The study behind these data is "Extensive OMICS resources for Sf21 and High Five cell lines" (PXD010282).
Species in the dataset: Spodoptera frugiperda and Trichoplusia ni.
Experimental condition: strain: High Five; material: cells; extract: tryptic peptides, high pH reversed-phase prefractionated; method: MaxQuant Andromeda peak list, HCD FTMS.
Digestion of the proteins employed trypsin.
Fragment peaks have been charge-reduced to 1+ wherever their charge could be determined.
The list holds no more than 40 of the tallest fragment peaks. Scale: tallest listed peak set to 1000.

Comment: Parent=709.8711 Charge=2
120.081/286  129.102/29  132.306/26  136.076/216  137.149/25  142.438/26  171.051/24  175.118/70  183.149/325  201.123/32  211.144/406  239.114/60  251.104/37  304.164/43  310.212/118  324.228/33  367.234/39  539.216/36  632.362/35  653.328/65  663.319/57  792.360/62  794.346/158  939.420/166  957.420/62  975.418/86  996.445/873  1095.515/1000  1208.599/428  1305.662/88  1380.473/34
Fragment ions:
175.12 y1 +R
304.16 y2 +E
663.32 y5 +VME
792.36 y6 +E
939.42 y7 +F
996.45 y8 +G
1095.52 y9 +V
1208.60 y10 +I
1305.66 y11 +P
653.33 y11(2+)
211.14 b2 +IP
324.23 b3 +I
183.15 a2
310.21 int PIV
367.23 int PIVG
120.08 immonium F
Top hit: IPIVGFEVMEER 0.99
Molecular formula: C64H103N15O19S | Mass error: +0.1 ppm | Cleavages seen: 9 of 11 | Source protein: Sorting nexin-16 (LOC113508993, A0A7E5X5J3) | Protein positions: 100-111 | Species: Trichoplusia ni | Precursor neutral mass: 1417.728 Da | Residues whose order the peaks leave open: V8-E10